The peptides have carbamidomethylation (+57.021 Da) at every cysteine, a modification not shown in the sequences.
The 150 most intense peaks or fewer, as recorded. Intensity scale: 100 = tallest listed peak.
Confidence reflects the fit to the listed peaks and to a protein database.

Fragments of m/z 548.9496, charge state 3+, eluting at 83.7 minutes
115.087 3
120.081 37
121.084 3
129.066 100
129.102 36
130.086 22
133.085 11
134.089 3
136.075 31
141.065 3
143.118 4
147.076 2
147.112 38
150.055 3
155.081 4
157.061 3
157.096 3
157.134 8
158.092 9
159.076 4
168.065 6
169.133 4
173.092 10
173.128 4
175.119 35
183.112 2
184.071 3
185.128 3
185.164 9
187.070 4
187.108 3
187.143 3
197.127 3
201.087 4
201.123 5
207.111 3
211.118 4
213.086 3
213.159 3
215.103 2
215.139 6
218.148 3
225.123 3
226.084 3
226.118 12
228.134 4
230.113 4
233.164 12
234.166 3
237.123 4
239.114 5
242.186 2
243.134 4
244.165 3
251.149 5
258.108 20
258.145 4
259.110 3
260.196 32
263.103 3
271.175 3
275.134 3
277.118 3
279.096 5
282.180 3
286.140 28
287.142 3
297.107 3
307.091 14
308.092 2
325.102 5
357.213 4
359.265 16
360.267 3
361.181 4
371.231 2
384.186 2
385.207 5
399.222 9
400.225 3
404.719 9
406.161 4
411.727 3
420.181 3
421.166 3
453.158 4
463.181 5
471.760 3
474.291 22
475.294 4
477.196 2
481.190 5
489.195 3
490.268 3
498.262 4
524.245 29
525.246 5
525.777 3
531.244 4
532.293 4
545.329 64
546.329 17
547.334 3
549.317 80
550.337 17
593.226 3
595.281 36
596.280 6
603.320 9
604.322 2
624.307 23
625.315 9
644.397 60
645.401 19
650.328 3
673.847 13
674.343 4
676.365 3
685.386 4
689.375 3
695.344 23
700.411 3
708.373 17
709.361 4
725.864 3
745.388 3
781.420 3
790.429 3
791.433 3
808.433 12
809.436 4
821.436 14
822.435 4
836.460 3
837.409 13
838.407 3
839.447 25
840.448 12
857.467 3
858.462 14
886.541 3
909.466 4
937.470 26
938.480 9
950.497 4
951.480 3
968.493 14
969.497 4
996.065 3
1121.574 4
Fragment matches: 175.119 [y_1], 361.181 [y_3], 524.245 [y_4], 595.281 [y_5], 708.373 [y_6], 837.409 [y_7], 950.497 [y_8], 709.361 [y_13 2+], 624.307 [b_6], 695.344 [b_7], 808.433 [b_8], 404.719 [b_8 2+], 937.470 [b_9], 525.777 [b_10 2+], 158.092 [y_1-NH3], 211.118 [b_2-NH3], 790.429 [b_8-H2O], 136.075 [imm. Y], 525.246 [y_4 isotope], 596.280 [y_5 isotope], 625.315 [b_6 isotope], 809.436 [b_8 isotope], 838.407 [y_7 isotope], 938.480 [b_9 isotope]
Rank 1: ARPPSDALELAYADR, 99%
PTMs: none; Formula: C71H113N21O24; Calculated monoisotopic mass: 1643.8267 Da; Precursor error: +0.1 ppm; Explained intensity: 22%; Bond coverage: 9 of 14; From protein: Ankyrin repeat and SAM domain-containing protein 3 (Anks3, Q9CZK6); Position in protein: 488-502; Taxon: Mus musculus; Observed mass: 1643.827 Da

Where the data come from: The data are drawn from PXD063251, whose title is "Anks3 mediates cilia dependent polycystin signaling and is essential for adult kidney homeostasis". Taxon: Mus musculus. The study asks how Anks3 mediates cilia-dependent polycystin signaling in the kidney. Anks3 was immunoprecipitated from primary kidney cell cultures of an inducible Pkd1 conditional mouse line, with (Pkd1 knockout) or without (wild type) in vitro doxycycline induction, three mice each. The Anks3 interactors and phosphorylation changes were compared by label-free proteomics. The sample: strain: Pkd1 flox/flox; Pax8rtTA; TetOCre; material: primary kidney cell culture; extract: anti-Anks3 immunoprecipitate, 75 kDa gel band. Digested with trypsin. Measured on Q Exactive Plus.